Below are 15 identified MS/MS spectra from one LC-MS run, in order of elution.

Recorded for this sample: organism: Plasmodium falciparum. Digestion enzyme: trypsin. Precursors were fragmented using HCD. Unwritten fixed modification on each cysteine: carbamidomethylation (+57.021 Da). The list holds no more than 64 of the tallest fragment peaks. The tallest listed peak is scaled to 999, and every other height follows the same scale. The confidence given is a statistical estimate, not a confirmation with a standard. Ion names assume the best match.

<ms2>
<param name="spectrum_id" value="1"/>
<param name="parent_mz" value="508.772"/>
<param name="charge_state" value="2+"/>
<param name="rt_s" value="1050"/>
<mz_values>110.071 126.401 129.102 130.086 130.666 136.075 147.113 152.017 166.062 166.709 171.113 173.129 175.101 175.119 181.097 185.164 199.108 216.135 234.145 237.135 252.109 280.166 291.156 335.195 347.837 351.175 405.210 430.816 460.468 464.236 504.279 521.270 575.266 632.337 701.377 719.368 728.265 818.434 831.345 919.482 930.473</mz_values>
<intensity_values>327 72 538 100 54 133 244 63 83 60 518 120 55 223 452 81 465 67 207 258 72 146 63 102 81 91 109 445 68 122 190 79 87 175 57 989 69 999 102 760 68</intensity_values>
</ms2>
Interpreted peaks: y1 +R (175.119), y3 +TE (405.210), y4 +V (504.279), y5 +Q (632.337), y6 +S (719.368), y7 +V (818.434), y8 +T (919.482), b2 +PT (199.108), b2-H2O (181.097), b3-H2O (280.166), a2 (171.113)
Likeliest peptide: PTVSQVTER [very strong]
Observed mass: 1015.529 Da

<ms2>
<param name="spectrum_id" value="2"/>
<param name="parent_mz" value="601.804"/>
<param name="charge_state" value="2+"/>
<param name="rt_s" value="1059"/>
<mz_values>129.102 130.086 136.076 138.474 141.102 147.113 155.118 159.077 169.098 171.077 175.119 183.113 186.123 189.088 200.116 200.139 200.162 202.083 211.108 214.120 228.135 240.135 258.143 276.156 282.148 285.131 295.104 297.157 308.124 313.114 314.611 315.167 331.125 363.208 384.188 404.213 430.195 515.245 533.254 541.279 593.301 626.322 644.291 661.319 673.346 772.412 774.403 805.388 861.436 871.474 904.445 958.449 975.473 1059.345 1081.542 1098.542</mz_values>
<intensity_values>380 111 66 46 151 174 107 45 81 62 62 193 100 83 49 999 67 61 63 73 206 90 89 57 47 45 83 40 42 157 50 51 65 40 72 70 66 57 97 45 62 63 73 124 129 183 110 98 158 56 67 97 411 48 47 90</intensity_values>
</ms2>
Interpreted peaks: y1 +K (147.113), y2 +E (276.156), y3 +Q (404.213), y4 +E (533.254), y5 +Q (661.319), y6 +L (774.403), y7 +S (861.436), y8 +N (975.473), b2 +NI (228.135), y1-H2O (129.102), y1-NH3 (130.086), y2-H2O (258.143), y4-H2O (515.245), y5-NH3 (644.291), y8-NH3 (958.449), b2-NH3 (211.108), a2 (200.139), precursor-NH3 2+ (593.301), internal-NS (202.083), internal-INS-H2O (297.157), internal-INS (315.167)
Likeliest peptide: NINSLQEQEK [very strong]
Observed mass: 1201.593 Da

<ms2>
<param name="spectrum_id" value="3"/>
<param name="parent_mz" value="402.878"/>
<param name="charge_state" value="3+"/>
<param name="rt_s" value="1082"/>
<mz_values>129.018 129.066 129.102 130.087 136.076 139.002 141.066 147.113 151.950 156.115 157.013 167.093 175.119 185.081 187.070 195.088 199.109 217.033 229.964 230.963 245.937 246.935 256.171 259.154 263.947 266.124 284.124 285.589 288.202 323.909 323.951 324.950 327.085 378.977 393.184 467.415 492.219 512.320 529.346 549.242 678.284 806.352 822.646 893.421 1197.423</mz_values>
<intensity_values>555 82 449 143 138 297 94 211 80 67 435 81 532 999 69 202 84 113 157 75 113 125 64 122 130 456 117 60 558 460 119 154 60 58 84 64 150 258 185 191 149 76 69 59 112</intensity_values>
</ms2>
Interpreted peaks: y1 +R (175.119), y2 +I (288.202), y4 +QI (529.346), b2 +AG (129.066), b3 +H (266.124), b5 +PE (492.219), b6 +G (549.242), b7 +E (678.284), y4-NH3 (512.320), internal-PEG (284.124)
Likeliest peptide: AGHPEGEQIIR [very strong]
Observed mass: 1205.612 Da

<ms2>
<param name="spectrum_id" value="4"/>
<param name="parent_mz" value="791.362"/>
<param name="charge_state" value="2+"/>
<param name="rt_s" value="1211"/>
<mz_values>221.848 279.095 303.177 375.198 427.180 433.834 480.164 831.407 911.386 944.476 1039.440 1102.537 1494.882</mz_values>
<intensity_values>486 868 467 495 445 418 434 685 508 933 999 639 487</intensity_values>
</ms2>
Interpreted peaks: y3 +NNK (375.198), y7 (831.407), y8 +L (944.476), y10 +SA (1102.537), b2 +YD (279.095), b4 +NS (480.164)
Likeliest peptide: YDNSSALNDNLNNK [strong]
Observed mass: 1580.709 Da

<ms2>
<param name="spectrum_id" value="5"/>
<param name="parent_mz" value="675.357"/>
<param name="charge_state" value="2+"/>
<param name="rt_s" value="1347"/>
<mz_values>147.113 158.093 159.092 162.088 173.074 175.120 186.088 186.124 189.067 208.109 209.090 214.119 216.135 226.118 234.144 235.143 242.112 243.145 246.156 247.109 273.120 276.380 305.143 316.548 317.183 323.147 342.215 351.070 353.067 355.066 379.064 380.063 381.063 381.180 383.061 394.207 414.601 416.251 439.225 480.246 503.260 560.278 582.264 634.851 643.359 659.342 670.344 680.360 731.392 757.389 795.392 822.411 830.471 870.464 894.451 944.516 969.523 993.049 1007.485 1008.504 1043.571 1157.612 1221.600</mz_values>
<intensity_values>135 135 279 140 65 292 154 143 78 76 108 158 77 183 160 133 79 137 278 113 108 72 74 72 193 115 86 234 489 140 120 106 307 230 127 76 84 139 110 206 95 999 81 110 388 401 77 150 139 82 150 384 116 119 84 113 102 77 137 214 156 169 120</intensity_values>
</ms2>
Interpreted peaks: y1 +K (147.113), y2 +S (234.144), y3 +M[+15.9949] (381.180), y4 +V (480.246), y6 +SI (680.360), y7 +D (795.392), y8 +V (894.451), y9 +N (1008.504), y11 +NV (1221.600), b2 +KN (243.145), b3 +V (342.215), b6 +NVD (670.344), b7 +S (757.389), b8 +I (870.464), b9 +V (969.523), y2-H2O (216.135), y3-CH4SO (317.183), y4-CH4SO (416.251), y7-CH4SO (731.392), y10-CH4SO (1043.571), y11-CH4SO (1157.612), b2-NH3 (226.118), b4-NH3 (439.225), precursor-CH4SO 2+ (643.359)
Likeliest peptide: KNVNVDSIVM[+15.9949]SK [very strong]
Observed mass: 1348.699 Da

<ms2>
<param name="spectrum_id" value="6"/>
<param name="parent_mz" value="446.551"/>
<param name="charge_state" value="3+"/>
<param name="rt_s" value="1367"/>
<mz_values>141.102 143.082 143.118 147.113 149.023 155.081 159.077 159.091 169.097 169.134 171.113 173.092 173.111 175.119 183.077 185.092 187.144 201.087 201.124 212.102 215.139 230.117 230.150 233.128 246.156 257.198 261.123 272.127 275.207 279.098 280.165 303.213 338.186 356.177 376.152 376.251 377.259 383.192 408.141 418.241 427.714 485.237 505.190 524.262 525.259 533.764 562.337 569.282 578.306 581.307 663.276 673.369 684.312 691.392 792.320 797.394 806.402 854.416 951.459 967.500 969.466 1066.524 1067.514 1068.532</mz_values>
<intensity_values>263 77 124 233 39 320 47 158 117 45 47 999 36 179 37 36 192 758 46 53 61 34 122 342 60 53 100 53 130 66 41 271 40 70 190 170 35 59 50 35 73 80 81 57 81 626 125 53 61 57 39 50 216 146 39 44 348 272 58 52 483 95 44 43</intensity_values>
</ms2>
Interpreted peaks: y1 +K (147.113), y2 +K (275.207), y3 +T (376.251), y4 +W (562.337), y6 +DE (806.402), y7 +Y (969.466), y7 2+ (485.237), y8 +P (1066.524), y8 2+ (533.764), y8 3+ (356.177), y9 2+ +A (569.282), b2 +AE (201.087), b3 +A (272.127), y2-H2O (257.198), y5-H2O (673.369), y7-H2O (951.459), b2-H2O (183.077), a2 (173.092), internal-AP-CO (141.102), internal-AP (169.097), internal-TK (230.150), internal-PY-CO (233.128), internal-PY (261.123), internal-YD (279.098), internal-PYD (376.152), internal-YDE (408.141), internal-PYDE (505.190), internal-PYDEWT (792.320), immonium W (159.091)
Likeliest peptide: AEAPYDEWTKK [very strong]
Observed mass: 1336.631 Da

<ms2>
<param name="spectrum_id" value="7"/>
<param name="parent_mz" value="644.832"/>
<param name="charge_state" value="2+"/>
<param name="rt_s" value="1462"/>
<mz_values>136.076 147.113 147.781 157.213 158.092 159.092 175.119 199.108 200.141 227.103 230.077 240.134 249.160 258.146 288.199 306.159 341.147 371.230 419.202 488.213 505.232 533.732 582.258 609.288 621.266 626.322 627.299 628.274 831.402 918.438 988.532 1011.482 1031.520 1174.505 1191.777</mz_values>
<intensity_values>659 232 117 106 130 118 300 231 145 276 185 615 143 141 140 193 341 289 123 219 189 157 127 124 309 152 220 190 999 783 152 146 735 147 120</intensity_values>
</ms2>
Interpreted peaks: y1 +R (175.119), y2 +M (306.159), y5 +GEE (621.266), y7 +PL (831.402), y8 +S (918.438), y9 +L (1031.520), b2 +EK (258.146), b3 +L (371.230), y1-NH3 (158.092), b2-H2O (240.134)
Likeliest peptide: EKLSPLGEEMR [very strong]
Observed mass: 1287.649 Da

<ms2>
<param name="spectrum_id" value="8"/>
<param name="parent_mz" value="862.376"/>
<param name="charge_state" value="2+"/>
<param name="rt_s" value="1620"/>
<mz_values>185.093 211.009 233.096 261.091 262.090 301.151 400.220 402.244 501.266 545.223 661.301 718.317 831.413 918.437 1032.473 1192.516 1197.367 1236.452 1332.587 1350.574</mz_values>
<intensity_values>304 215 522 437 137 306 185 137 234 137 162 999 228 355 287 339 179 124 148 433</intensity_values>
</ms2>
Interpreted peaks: y3 +D[-18.0106]GK (301.151), y4 +V (400.220), y5 +T (501.266), y6 +C (661.301), y7 +G (718.317), y8 +I (831.413), y9 +S (918.437), y10 +N (1032.473), y11 +C (1192.516), y13 +GT (1350.574), b2 +EM (261.091), y13-H2O (1332.587), a2 (233.096)
Likeliest peptide: EMLGTCNSIGCTVD[-18.0106]GK [strong]
Observed mass: 1722.737 Da

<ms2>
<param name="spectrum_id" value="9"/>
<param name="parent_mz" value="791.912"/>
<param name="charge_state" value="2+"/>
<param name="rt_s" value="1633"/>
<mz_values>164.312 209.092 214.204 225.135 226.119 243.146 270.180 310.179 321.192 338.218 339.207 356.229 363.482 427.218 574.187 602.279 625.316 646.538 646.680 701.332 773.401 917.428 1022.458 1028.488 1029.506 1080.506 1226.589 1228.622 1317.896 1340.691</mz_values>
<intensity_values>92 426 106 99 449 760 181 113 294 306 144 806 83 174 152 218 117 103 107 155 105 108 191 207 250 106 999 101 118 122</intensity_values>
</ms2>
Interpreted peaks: y2 +YK (310.179), y4 +YE (602.279), y8 (1028.488), y10 +PT (1226.589), b2 +NK (243.146), b3 +L (356.229), b2-H2O (225.135), b2-NH3 (226.119), b3-H2O (338.218), b3-NH3 (339.207), internal-PTEV (427.218), internal-PTPTEV (625.316)
Likeliest peptide: NKLPTPTEVYEYK via the M+1 peak [strong]
Observed mass: 1581.809 Da (M+1 peak)

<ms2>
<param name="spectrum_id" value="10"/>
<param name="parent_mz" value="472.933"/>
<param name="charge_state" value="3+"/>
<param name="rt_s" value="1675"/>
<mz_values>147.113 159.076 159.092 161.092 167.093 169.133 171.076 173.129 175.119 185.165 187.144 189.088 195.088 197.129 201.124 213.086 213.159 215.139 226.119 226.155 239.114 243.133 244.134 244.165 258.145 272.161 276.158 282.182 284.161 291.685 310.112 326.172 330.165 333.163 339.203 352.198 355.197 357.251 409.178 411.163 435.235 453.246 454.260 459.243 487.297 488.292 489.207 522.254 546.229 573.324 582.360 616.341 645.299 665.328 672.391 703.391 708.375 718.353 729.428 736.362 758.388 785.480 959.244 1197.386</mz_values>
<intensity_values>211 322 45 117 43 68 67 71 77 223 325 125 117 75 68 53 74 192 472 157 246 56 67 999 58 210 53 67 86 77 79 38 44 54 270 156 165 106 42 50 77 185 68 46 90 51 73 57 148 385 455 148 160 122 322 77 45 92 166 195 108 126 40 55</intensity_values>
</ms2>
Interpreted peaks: y1 +K (147.113), y2 +P (244.165), y3 +L (357.251), y5 +PQ (582.360), y5 2+ (291.685), b2 +TH (239.114), b3 +I (352.198), b4 +T (453.246), b6 +PD (665.328), b6 2+ (333.163), b7 +A (736.362), y2-H2O (226.155), b4-H2O (435.235), b7-H2O (718.353), internal-PQL (339.203)
Likeliest peptide: THITPDAVPQLPK [very strong]
Observed mass: 1415.777 Da

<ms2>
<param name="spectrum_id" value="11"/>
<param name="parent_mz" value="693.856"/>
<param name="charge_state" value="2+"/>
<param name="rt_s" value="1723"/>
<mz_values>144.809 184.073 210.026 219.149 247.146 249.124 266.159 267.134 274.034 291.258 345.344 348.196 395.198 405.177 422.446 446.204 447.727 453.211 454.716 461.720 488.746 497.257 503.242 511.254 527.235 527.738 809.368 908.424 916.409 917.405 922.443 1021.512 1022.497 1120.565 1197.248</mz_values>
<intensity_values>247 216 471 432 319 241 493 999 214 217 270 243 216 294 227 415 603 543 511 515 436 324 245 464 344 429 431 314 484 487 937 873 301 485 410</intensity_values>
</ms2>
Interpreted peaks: y2 +FT (267.134), b2 +HK (266.159), b3 +E (395.198), b7 (809.368), b7 2+ (405.177), b8 +I (922.443), b8 2+ (461.720), b9 +V (1021.512), b9 2+ (511.254), b10 +V (1120.565), y2-H2O (249.124), y3-H2O (348.196), b8-NH3 2+ (453.211)
Likeliest peptide: HKENNEGIVVFT [very strong]
Observed mass: 1385.697 Da

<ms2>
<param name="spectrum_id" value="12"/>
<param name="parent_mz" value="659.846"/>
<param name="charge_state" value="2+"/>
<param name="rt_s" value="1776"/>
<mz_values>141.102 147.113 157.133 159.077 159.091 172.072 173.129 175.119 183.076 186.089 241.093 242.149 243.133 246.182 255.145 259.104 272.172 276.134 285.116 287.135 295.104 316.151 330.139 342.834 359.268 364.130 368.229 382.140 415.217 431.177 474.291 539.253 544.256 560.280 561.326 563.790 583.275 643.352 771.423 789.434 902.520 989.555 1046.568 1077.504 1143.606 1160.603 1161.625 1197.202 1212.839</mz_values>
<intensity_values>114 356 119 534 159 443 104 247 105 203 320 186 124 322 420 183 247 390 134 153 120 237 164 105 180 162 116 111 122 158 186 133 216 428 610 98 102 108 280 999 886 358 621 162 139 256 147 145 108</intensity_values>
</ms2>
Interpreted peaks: y1 +K (147.113), y2 +V (246.182), y3 +I (359.268), y4 +D (474.291), y5 +S (561.326), y7 +EV (789.434), y8 +L (902.520), y9 +S (989.555), y10 +G (1046.568), y11 +N (1160.603), b2 +SA (159.077), b4 +NG (330.139), y7-H2O (771.423), y11-NH3 (1143.606), internal-NG (172.072), internal-AN (186.089), internal-NGS-H2O (241.093), internal-LE (243.133), internal-NGS (259.104), internal-EVS (316.151), internal-VSDI (415.217), internal-EVSD (431.177)
Likeliest peptide: SANGSLEVSDIVK [very strong]
Observed mass: 1317.677 Da

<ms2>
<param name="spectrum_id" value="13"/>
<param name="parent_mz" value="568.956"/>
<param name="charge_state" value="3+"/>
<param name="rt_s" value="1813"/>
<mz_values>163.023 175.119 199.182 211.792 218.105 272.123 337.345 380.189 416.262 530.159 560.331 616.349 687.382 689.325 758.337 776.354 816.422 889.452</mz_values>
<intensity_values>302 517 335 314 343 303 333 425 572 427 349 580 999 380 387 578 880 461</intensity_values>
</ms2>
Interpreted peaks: y1 +R (175.119), y4 +AGI (416.262), y6 +AE (616.349), y7 +A (687.382), y8 +E (816.422), b3 +HLE (380.189), b6 +PPD (689.325), b7 +S (776.354), b8 +L (889.452), b7-H2O (758.337), internal-EAA (272.123)
Likeliest peptide: HLEPPDSLEAAEAGIR [very strong]
Observed mass: 1703.846 Da

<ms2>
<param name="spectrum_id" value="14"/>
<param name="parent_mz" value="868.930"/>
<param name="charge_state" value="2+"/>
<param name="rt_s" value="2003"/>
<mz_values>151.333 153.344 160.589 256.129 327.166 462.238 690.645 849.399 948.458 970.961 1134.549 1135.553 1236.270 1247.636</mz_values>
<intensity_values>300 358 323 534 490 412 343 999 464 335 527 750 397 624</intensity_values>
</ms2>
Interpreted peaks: y9 (849.399), y10 +V (948.458), y11 +W (1134.549), y12 +L (1247.636), b3 +PSA (256.129), b4 +A (327.166)
Likeliest peptide: PSAAYLWVGTGASEAEK [strong]
Observed mass: 1735.845 Da

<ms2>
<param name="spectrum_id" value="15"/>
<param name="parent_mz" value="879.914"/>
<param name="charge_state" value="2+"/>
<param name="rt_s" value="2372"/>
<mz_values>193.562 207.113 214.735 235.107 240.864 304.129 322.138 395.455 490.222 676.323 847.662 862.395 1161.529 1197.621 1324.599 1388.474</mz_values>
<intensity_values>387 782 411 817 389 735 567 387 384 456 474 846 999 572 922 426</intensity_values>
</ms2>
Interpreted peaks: y6 (676.323), y8 +AD (862.395), y11 +DAL (1161.529), y12 +Y (1324.599), b2 +SF (235.107), b3 +S (322.138), b3-H2O (304.129), a2 (207.113)
Likeliest peptide: SFSLYDALADASEQNK [strong]
Observed mass: 1757.813 Da